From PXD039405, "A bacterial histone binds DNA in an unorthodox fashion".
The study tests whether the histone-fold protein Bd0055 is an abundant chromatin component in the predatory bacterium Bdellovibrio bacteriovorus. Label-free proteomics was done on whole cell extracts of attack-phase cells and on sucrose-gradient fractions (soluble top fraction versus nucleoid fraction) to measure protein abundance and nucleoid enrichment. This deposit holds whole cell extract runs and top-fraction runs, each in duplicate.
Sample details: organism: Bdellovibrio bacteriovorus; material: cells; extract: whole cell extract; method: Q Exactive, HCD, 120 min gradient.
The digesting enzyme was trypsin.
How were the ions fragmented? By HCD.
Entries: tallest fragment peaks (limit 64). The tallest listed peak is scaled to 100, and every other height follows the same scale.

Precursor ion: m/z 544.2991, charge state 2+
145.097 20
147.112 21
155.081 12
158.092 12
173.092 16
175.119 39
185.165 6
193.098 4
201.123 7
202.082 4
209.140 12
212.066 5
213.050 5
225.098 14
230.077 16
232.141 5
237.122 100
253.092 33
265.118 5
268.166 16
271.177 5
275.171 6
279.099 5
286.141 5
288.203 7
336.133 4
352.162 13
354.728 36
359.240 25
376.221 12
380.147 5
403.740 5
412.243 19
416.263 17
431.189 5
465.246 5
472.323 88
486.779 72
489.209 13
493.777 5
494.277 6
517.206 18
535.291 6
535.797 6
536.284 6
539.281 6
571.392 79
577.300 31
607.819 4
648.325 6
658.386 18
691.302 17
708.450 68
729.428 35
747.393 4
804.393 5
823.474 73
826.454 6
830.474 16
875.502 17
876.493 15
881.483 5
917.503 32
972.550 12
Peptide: TYDHVLALR (confidence 99%)
Modified residues: none
Elemental formula: C49H78N14O14
Calculated monoisotopic mass: 1086.5822 Da
Share of listed intensity explained: 57%
Backbone bonds with an ion: 8 of 8
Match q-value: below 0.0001
Source protein: GMP synthase [glutamine-hydrolyzing] (guaA, Q6MLD2)
Stretches of unproven order: none
Assignments:
158.092 y1-NH3
175.119 y1
225.098 int DH-CO
237.122 a2
253.092 int DH
265.118 b2
271.177 y2-NH3
279.099 int YD
288.203 y2
352.162 int DHV
354.728 y6 2+
359.240 y3
380.147 b3
412.243 y7 2+
465.246 int DHVL
472.323 y4
489.209 a4
493.777 y8 2+
517.206 b4
535.291 precursor-H2O 2+
535.797 precursor-H2O 2+ iso1
571.392 y5
708.450 y6
823.474 y7